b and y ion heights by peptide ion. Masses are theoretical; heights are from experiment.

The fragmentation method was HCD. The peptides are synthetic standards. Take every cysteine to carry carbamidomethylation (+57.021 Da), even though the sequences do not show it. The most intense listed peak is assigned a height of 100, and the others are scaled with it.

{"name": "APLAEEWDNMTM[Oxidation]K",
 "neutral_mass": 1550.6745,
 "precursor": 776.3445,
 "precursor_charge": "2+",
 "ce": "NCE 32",
 "m_z": [169.097, 282.181, 1270.508, 353.218, 941.386, 395.196, 1070.428, 1199.471, 294.148, 640.279, 740.826, 755.306, 1383.592, 482.261, 611.304, 147.113, 526.236, 912.410, 797.383, 692.300, 1026.453, 1157.493, 471.196, 600.239],
 "abundance": [100, 88, 41, 38, 31, 30, 28, 26, 25, 24, 24, 21, 18, 17, 15, 14, 10, 6, 5, 4, 4, 4, 2, 2],
 "ion": ["b2", "b3", "y10", "b4", "y7", "y3", "y8", "y9", "y2", "y5", "y12²⁺", "y6", "y11", "b5", "b6", "y1", "y4", "b8", "b7", "y11²⁺", "b9", "b10", "y7²⁺", "y9²⁺"]}

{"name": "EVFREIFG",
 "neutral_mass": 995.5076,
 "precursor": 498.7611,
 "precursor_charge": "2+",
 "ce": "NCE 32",
 "m_z": [768.404, 223.108, 774.414, 661.330, 621.336, 229.118, 532.288, 867.472, 921.483],
 "abundance": [100, 84, 82, 69, 15, 10, 8, 7, 3],
 "ion": ["y6", "y2", "b6", "b5", "y5", "b2", "b4", "y7", "b7"]}

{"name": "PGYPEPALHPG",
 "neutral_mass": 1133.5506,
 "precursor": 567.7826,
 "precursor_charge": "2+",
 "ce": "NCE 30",
 "m_z": [155.081, 318.145, 817.420, 173.092, 591.325, 409.214, 310.151, 962.473, 490.745, 1037.505, 481.740, 544.240, 825.414, 720.367, 415.198, 980.484, 423.235, 712.330, 296.166, 494.272],
 "abundance": [100, 85, 84, 70, 44, 27, 23, 19, 18, 13, 12, 11, 11, 6, 5, 5, 3, 3, 2, 2],
 "ion": ["b2", "b3", "y8", "y2", "y6", "y8²⁺", "y3", "b9", "y9²⁺", "y10", "b9²⁺", "b5", "b8", "y7", "b4", "y9", "y4", "b7", "y6²⁺", "y5"]}

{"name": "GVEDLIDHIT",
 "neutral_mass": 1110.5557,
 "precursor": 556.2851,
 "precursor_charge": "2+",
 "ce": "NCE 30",
 "m_z": [157.097, 955.473, 485.235, 598.320, 826.430, 370.208, 711.404, 401.167, 120.066, 286.140, 514.251, 879.421, 992.505, 356.205, 233.150, 478.240, 627.335, 299.663],
 "abundance": [100, 81, 73, 61, 55, 32, 31, 23, 21, 19, 13, 13, 8, 6, 5, 4, 3, 2],
 "ion": ["b2", "y8", "y4", "y5", "y7", "y3", "y6", "b4", "y1", "b3", "b5", "b8", "b9", "y6²⁺", "y2", "y8²⁺", "b6", "y5²⁺"]}

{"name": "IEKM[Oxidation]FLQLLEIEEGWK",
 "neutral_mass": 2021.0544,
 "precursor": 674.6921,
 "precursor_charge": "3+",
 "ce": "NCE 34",
 "m_z": [890.425, 761.383, 1003.509, 390.214, 648.299, 243.134, 519.256, 906.475, 1116.594, 333.192, 147.113, 665.333, 778.417, 453.741, 1019.559, 510.283, 518.264, 1244.652, 371.229, 389.712, 631.347, 826.424, 502.258, 1132.643, 1261.686, 1357.736, 1504.805],
 "abundance": [100, 68, 64, 52, 51, 44, 44, 27, 26, 22, 20, 19, 19, 16, 16, 8, 6, 6, 5, 5, 3, 3, 2, 2, 2, 2, 2],
 "ion": ["y7", "y6", "y8", "y3", "y5", "b2", "y4", "b7", "y9", "y2", "y1", "b5", "b6", "b7²⁺", "b8", "b8²⁺", "b4", "y10", "b3", "b6²⁺", "b10²⁺", "y13²⁺", "y8²⁺", "b9", "b10", "y11", "y12"]}

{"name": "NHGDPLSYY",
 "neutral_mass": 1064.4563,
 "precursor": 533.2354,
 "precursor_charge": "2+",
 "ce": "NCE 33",
 "m_z": [182.081, 424.158, 345.145, 721.326, 252.109, 634.294, 521.210, 884.390, 309.131, 361.167, 261.109, 317.651],
 "abundance": [100, 73, 37, 37, 31, 27, 22, 16, 8, 4, 2, 1],
 "ion": ["y1", "b4", "y2", "b7", "b2", "b6", "b5", "b8", "b3", "b7²⁺", "b5²⁺", "b6²⁺"]}

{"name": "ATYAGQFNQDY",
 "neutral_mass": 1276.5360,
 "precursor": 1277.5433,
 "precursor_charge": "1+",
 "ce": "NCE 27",
 "m_z": [739.341, 592.273, 981.442, 686.278, 853.384, 407.193, 425.167, 942.395, 336.155, 539.210, 871.358, 1105.458, 464.214, 1096.469, 814.337, 182.081],
 "abundance": [100, 90, 61, 58, 52, 51, 45, 43, 41, 41, 39, 38, 35, 35, 18, 10],
 "ion": ["b7", "b6", "b9", "y5", "b8", "b4", "y3", "y8", "b3", "y4", "y7", "y9", "b5", "b10", "y6", "y1"]}

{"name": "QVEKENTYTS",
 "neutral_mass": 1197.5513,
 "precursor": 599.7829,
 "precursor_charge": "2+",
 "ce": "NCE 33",
 "m_z": [207.098, 971.432, 829.405, 106.050, 228.134, 992.468, 842.389, 415.206],
 "abundance": [100, 35, 28, 23, 16, 15, 13, 8],
 "ion": ["y2", "y8", "b7", "y1", "b2", "b8", "y7", "b7²⁺"]}

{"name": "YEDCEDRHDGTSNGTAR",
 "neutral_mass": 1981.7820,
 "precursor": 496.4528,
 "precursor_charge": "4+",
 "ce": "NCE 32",
 "m_z": [404.225, 246.156, 518.268, 347.204, 605.300, 293.113, 175.119, 564.233, 639.228, 708.317, 607.247, 763.369, 733.268, 525.890, 689.752, 788.332, 408.140, 643.795, 586.282, 610.717, 174.106, 790.289, 818.800, 426.488, 878.396],
 "abundance": [100, 53, 44, 37, 34, 30, 26, 25, 18, 15, 13, 13, 11, 9, 9, 9, 8, 8, 7, 7, 6, 6, 5, 4, 4],
 "ion": ["y4", "y2", "y5", "y3", "y6", "b2", "y1", "y15³⁺", "b10²⁺", "y13²⁺", "y16³⁺", "y8", "b12²⁺", "y14³⁺", "b11²⁺", "y14²⁺", "b3", "y12²⁺", "y11²⁺", "b9²⁺", "y3²⁺", "b13²⁺", "b14²⁺", "b10³⁺", "y9"]}

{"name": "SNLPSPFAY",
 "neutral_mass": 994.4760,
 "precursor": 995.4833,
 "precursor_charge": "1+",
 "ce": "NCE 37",
 "m_z": [202.082, 497.239, 315.166, 253.118, 182.081, 400.187, 584.271, 681.324, 412.219, 499.251],
 "abundance": [100, 42, 16, 14, 10, 10, 7, 5, 2, 1],
 "ion": ["b2", "y4", "b3", "y2", "y1", "y3", "y5", "y6", "b4", "b5"]}

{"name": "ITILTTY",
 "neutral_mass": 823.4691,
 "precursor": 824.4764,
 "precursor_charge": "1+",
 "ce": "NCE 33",
 "m_z": [215.139, 328.223, 283.129, 441.307, 384.177, 182.081, 542.355],
 "abundance": [100, 82, 53, 24, 18, 13, 8],
 "ion": ["b2", "b3", "y2", "b4", "y3", "y1", "b5"]}